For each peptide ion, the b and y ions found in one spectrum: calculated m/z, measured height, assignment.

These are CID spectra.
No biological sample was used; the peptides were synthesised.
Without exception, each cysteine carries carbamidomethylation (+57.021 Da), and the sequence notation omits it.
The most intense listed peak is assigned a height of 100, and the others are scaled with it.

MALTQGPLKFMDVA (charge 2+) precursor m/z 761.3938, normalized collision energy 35
304.150(2.5) y3
316.169(4.1) b3
412.223(0.3) y7 2+
417.217(3.8) b4
435.191(1.9) y4
460.749(0.1) y8 2+
489.260(0.6) y9 2+
544.302(3.4) b10 2+
545.275(8.2) b5
553.289(1.6) y10 2+
582.259(5.8) y5
602.297(12.7) b6
603.813(2.5) y11 2+
609.822(5.5) b11 2+
660.355(20.4) y12 2+
667.336(100.0) b12 2+
699.349(4.8) b7
710.354(10.4) y6
716.870(87.1) b13 2+
812.433(7.9) b8
823.438(1.0) y7
920.491(10.5) y8
940.528(16.2) b9
977.512(23.2) y9
1087.597(8.0) b10
1105.571(3.5) y10
1206.619(5.5) y11
1218.637(14.1) b11
1319.703(1.2) y12
1333.664(9.6) b12
1390.740(0.2) y13

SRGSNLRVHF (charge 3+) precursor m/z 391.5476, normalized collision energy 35
152.076(0.1) y2 2+
166.086(13.1) y1
194.601(0.1) b4 2+
244.140(0.7) b2
251.622(0.1) b5 2+
301.162(0.3) b3
303.145(1.5) y2
308.164(0.5) b6 2+
336.203(0.6) y5 2+
386.215(9.8) b7 2+
388.194(0.1) b4
402.214(1.0) y3
435.749(12.2) b8 2+
436.741(0.6) y7 2+
465.251(1.7) y8 2+
502.237(1.5) b5
504.278(100.0) b9 2+
543.302(0.1) y9 2+
558.315(0.8) y4
615.321(0.6) b6
671.399(0.2) y5
771.422(0.1) b7
785.442(0.1) y6
870.490(0.1) b8
872.474(0.1) y7

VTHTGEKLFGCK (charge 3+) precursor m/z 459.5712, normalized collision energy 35
147.113(1.5) y1
154.075(0.1) y2 2+
182.586(0.1) y3 2+
201.123(15.1) b2
220.119(0.1) b4 2+
248.629(0.3) b5 2+
256.120(1.5) y4 2+
307.143(1.6) y2
312.662(19.4) y5 2+
313.151(19.4) b6 2+
338.182(7.1) b3
364.165(20.1) y3
376.710(5.0) y6 2+
377.198(10.1) b7 2+
433.740(36.1) b8 2+
439.230(16.5) b4
441.231(3.9) y7 2+
469.742(12.3) y8 2+
496.251(1.5) b5
507.274(14.4) b9 2+
511.233(55.0) y4
520.266(35.2) y9 2+
535.785(2.5) b10 2+
588.795(100.0) y10 2+
615.800(6.0) b11 2+
624.317(25.1) y5
625.294(21.5) b6
639.319(78.6) y11 2+
752.412(1.5) y6
753.389(12.8) b7
866.473(0.7) b8
881.455(0.2) y7
938.476(2.9) y8
1013.541(0.2) b9
1039.524(1.4) y9
1070.563(0.1) b10

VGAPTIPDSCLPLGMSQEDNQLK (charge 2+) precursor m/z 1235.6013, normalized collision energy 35
388.255(0.2) y3
426.235(1.0) b5
502.298(3.4) y4
539.319(15.1) b6
617.325(2.1) y5
636.372(0.3) b7
680.332(0.3) y12 2+
746.368(2.6) y6
751.398(2.8) b8
816.890(0.1) y14 2+
838.430(0.7) b9
860.406(0.5) y15 2+
874.427(1.8) y7
961.458(13.3) y8
966.445(14.4) y17 2+
998.461(2.0) b10
1022.988(5.0) y18 2+
1092.499(3.5) y9
1111.545(12.2) b11
1122.038(32.8) y20 2+
1149.521(16.7) y10
1208.598(0.8) b12
1262.604(1.5) y11
1321.682(5.4) b13
1359.657(60.1) y12
1378.703(1.2) b14
1472.741(8.4) y13
1509.744(5.5) b15
1596.776(1.4) b16
1632.772(3.9) y14
1719.804(15.8) y15
1724.835(1.3) b17
1834.831(2.0) y16
1853.877(1.3) b18
1931.884(100.0) y17
1968.904(2.8) b19

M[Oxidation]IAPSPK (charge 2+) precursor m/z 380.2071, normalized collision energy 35
147.113(0.6) y1
244.166(5.5) y2
250.147(1.7) y5 2+
261.127(28.8) b2
306.689(0.3) y6 2+
331.198(3.1) y3
332.164(24.1) b3
428.250(36.1) y4
429.217(4.7) b4
499.287(100.0) y5
516.249(4.5) b5
612.372(6.2) y6
613.301(1.6) b6

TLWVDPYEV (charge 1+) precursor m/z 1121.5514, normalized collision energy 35
401.218(8.2) b3
410.192(0.8) y3
500.287(3.4) b4
507.245(79.7) y4
615.314(13.4) b5
622.272(32.6) y5
712.366(2.8) b6
721.340(12.5) y6
875.430(25.9) b7
907.420(40.9) y7
1004.472(100.0) b8
1020.504(2.0) y8

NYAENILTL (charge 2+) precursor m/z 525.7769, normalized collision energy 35
233.150(60.3) y2
278.114(15.3) b2
346.234(36.5) y3
349.151(4.7) b3
478.193(13.1) b4
573.361(13.9) y5
592.236(11.9) b5
702.403(4.9) y6
705.320(66.3) b6
773.440(39.0) y7
818.404(79.3) b7
919.452(100.0) b8
936.504(23.4) y8

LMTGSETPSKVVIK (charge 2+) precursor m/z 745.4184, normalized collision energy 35
245.132(3.4) b2
260.197(7.9) y2
346.180(2.8) b3
359.265(6.6) y3
403.201(1.0) b4
436.284(3.4) y8 2+
458.334(8.5) y4
490.233(1.6) b5
500.806(0.7) y9 2+
544.322(3.8) y10 2+
566.289(3.5) b11 2+
572.832(17.0) y11 2+
586.429(2.7) y5
615.824(3.7) b12 2+
619.276(3.2) b6
623.356(100.0) y12 2+
672.366(2.9) b13 2+
673.461(3.2) y6
688.876(21.3) y13 2+
720.323(4.7) b7
770.513(47.0) y7
817.376(0.7) b8
871.561(31.2) y8
904.408(1.0) b9
1000.604(15.2) y9
1032.503(3.9) b10
1087.636(11.1) y10
1131.571(11.3) b11
1144.657(13.8) y11
1230.640(26.2) b12
1245.705(23.1) y12
1343.724(20.0) b13
1376.745(0.5) y13

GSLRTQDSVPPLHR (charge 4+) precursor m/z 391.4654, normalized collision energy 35
142.425(0.1) y3 3+
145.061(6.8) b2
174.776(1.4) y4 3+
175.119(1.4) y1
207.627(2.2) b4 2+
213.135(0.6) y3 2+
240.150(3.3) y6 3+
258.145(1.6) b3
258.150(1.6) b5 2+
261.661(1.0) y4 2+
269.161(0.4) y7 3+
307.503(1.9) y8 3+
310.187(63.6) y5 2+
312.178(4.6) y2
322.180(9.1) b6 2+
350.189(1.0) y9 3+
359.722(7.5) y6 2+
379.693(10.5) b7 2+
383.872(2.6) y10 3+
403.238(4.1) y7 2+
414.246(5.2) b4
423.209(2.7) b8 2+
425.262(2.7) y3
435.906(22.5) y11 3+
460.751(19.7) y8 2+
463.581(10.0) b13 3+
472.743(4.3) b9 2+
473.600(100.0) y12 3+
502.611(1.2) y13 3+
515.294(1.5) b5
521.270(1.0) b10 2+
522.315(8.0) y4
524.780(0.9) y9 2+
569.796(1.0) b11 2+
575.304(4.2) y10 2+
619.367(12.2) y5
626.338(0.2) b12 2+
643.352(0.9) b6
653.355(0.2) y11 2+
694.868(0.1) b13 2+
718.436(0.1) y6
753.413(0.1) y13 2+
758.379(0.3) b7
805.468(0.1) y7
845.411(0.4) b8
920.495(0.1) y8
944.480(0.1) b9

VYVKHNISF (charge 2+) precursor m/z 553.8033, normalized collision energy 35
166.086(9.6) y1
253.118(54.8) y2
263.139(49.7) b2
309.156(0.4) y5 2+
314.184(0.2) b5 2+
362.207(10.1) b3
366.202(4.8) y3
371.206(20.0) b6 2+
373.203(2.1) y6 2+
422.737(51.8) y7 2+
427.748(65.7) b7 2+
471.264(100.0) b8 2+
480.245(36.0) y4
490.302(2.9) b4
504.269(57.2) y8 2+
617.304(16.6) y5
627.361(3.4) b5
741.404(18.5) b6
745.399(36.2) y6
844.468(62.9) y7
854.488(85.1) b7
941.520(5.3) b8
1007.531(4.2) y8